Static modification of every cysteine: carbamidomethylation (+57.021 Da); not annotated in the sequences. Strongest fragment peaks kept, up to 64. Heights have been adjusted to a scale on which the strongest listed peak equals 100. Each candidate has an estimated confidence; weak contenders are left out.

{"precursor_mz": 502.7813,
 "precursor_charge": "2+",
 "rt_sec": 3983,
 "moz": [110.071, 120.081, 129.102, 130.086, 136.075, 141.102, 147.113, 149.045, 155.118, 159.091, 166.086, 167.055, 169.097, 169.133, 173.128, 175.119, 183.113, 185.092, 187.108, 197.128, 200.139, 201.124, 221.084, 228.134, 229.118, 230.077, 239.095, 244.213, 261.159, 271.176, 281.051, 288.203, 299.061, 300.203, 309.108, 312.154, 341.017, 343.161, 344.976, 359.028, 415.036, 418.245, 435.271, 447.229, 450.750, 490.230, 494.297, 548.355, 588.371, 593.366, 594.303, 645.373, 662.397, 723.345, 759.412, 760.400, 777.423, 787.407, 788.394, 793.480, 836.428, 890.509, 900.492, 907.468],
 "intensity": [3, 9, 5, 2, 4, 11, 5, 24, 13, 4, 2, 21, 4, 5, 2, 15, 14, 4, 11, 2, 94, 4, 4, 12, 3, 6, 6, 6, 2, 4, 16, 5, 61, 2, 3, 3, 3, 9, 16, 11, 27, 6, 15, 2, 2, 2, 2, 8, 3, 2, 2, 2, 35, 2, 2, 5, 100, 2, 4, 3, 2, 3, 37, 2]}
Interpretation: NIDNIFLR
How sure: firm
Runners-up: -
Mods: none
Formula: C45H73N13O13
Monoisotopic mass: 1003.5451 Da
Error: +3.0 ppm
Intensity explained: 49%
From protein: Diaphanous protein, homolog 1, putative (EHI_118260, C4LZ08)
Residues: 333-340
Protein's organism: Entamoeba histolytica
Residues whose order the peaks leave open: none
Interpreted peaks: 175.119 y1 | 288.203 y2 | 435.271 y3 | 548.355 y4 | 662.397 y5 | 777.423 y6 | 890.509 y7 | 228.134 b2 | 343.161 b3 | 271.176 y2-NH3 | 418.245 y3-NH3 | 645.373 y5-NH3 | 759.412 y6-H2O | 760.400 y6-NH3 | 200.139 a2 | 201.124 internal ID-CO | 229.118 internal ID | 230.077 internal DN | 261.159 internal IF | 490.230 internal DNIF | 120.081 immonium F

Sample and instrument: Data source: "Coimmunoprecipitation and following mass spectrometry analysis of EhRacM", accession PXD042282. The material is from Entamoeba histolytica HM-1:IMSS. The sample: strain: HM-1:IMSS; material: trophozoites; genotype: empty vector (pEhEx-HA mock); treatment: DSP crosslinking; medium: BIS medium; extract: anti-HA co-immunoprecipitation eluate. Proteins were subjected to digestion with trypsin. Analysis was carried out on Orbitrap Fusion Lumos.